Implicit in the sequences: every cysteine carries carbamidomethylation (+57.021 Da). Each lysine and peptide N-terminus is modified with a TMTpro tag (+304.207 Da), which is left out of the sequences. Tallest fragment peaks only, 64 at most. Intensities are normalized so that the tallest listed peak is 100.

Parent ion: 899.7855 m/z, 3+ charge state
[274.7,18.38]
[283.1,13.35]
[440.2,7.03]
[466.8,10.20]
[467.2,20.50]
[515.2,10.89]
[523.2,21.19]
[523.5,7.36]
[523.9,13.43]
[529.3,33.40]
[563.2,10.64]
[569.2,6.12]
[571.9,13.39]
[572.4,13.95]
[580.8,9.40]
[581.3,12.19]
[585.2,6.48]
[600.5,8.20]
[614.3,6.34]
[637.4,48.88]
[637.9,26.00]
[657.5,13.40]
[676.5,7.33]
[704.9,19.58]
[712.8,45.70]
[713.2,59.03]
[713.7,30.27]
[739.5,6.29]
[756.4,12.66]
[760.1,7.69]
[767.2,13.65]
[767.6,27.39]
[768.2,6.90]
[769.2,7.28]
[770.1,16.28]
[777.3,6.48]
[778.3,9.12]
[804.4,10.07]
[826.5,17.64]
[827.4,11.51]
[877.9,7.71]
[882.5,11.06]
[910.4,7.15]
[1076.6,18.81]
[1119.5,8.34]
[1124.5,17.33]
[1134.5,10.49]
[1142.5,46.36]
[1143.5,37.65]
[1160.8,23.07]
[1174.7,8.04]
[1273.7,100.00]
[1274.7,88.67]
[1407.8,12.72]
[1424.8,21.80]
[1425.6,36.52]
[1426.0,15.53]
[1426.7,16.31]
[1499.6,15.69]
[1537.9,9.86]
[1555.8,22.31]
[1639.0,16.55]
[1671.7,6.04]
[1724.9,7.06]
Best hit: ATAQQQIDIPGQPASDDQPAGER
Est. probability: 0.90
Formula: C106[13C]7H182N32[15N]2O42
Calculated monoisotopic mass: 2696.3326 Da
Mass error: +0.8 ppm
Intensity explained: 50%
Source protein: Transcription termination factor Rho (rho, A0A291QGB5)
Order not fixed by the main ion series: A1-A3, I7-D8, P10-Q12, P13-D17, P19-R23
Annotation: [(529.3, "y5"), (657.5, "y6"), (1142.5, "y11"), (571.9, "y11++"), (1424.8, "y14"), (713.2, "y14++"), (274.7, "b3++"), (676.5, "b4"), (804.4, "b5"), (466.8, "b6++"), (580.8, "b8++"), (1273.7, "b9"), (637.4, "b9++"), (1555.8, "b12"), (778.3, "b12++"), (523.2, "y10++ or b7++"), (563.2, "y11-NH3++ or y11-H2O++"), (1124.5, "y11-H2O or b19-H2O++"), (1537.9, "b12-H2O or y15"), (1143.5, "y11 13C"), (1274.7, "b9 13C")]

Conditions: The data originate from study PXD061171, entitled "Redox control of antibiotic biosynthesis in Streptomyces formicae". Organism: Streptomyces formicae. Sample conditions: material: whole-cell biomass; medium: SFM agar; time: 5 days growth. The proteins were cleaved with trypsin. MS2 spectra: CID, acquired on Orbitrap Eclipse. Fragments were measured at unit resolution, so match them within 0.5 m/z.